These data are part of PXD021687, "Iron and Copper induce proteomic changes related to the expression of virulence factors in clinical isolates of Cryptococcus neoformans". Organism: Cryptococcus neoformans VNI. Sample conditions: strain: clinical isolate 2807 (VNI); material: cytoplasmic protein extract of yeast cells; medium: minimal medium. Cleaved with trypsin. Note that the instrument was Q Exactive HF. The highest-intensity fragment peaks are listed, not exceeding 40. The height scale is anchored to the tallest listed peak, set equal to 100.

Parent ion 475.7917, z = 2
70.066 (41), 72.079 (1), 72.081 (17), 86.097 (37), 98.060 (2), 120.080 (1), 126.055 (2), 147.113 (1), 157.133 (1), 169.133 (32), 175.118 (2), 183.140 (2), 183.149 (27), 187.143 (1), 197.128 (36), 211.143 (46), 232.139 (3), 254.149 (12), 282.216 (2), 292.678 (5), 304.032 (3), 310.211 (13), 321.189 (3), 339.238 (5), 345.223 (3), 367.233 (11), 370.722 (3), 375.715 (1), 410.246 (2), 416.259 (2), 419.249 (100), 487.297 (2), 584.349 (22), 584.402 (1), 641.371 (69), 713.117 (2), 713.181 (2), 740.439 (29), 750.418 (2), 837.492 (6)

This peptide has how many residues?
10 residues long.

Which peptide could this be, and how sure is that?
IPVGPAALGR
Certainty: very strong

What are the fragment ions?
70.066 is P immonium | 72.081 is V immonium | 86.097 is L/I immonium | 169.133 is PV-CO internal | 175.118 is y1 | 183.149 is a2 | 197.128 is PV internal | 211.143 is b2 | 232.139 is y2 | 254.149 is PVG internal | 282.216 is a3 | 292.678 is y6++ | 310.211 is b3 | 321.189 is y7++ | 339.238 is a4 | 345.223 is y3 | 367.233 is b4 | 370.722 is y8++ | 416.259 is y4 | 419.249 is y9++ | 487.297 is y5 | 584.349 is y6 | 641.371 is y7 | 740.439 is y8 | 837.492 is y9

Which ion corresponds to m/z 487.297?
m/z 487.297 is labelled y5, which refers to the last 5 residues (AALGR), charge 1+.